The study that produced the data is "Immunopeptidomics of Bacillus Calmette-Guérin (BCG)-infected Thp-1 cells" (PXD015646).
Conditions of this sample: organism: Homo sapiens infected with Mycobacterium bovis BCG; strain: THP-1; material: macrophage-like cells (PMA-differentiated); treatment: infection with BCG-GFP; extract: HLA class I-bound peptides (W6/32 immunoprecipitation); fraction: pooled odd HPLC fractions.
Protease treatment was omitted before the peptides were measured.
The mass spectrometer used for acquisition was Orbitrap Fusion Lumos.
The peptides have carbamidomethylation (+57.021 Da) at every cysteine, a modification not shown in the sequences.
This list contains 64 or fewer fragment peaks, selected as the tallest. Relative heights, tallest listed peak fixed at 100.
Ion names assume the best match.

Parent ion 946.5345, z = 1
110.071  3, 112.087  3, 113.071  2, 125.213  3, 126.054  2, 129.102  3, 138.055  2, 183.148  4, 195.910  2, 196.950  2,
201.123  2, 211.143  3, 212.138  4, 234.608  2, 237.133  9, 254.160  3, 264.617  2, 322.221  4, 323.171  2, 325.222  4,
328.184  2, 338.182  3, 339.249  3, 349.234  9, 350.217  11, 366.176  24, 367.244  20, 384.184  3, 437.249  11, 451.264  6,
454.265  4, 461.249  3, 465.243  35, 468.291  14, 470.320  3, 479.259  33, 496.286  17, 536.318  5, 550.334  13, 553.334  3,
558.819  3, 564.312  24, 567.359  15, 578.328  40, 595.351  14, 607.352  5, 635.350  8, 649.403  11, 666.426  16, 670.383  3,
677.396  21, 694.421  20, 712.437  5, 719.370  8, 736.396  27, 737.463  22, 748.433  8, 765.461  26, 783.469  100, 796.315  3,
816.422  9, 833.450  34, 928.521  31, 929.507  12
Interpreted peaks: b5-NH3 at 578.328; y7 at 833.450; b4-NH3 at 479.259; precursor-H2O at 928.521; y6 at 736.396; b7 at 765.461; a7 at 737.463; b6-NH3 at 677.396; b3 at 367.244; b6 at 694.421; b4 at 496.286; a6 at 666.426; a5 at 567.359; a4 at 468.291; b5 at 595.351; precursor-NH3 at 929.507; y7-NH3 at 816.422; b7-NH3 at 748.433; y6-NH3 at 719.370; a2 at 183.148; internal PR at 254.160; imm. R-NH3 at 112.087; a3 at 339.249; b2 at 211.143; internal EVV at 328.184
Putative peptide: IPREVVAY
Match probability: 0.99
Close rivals: none close
Modified residues: none
Elemental formula: C44H71N11O12
Calculated monoisotopic mass: 945.5284 Da
Mass error: -1.2 ppm
Matched intensity: 54%
Bond coverage: 7 of 7
Protein: Retinoblastoma-like protein 1 (RBL1, P28749)
Order not fixed by the main ion series: none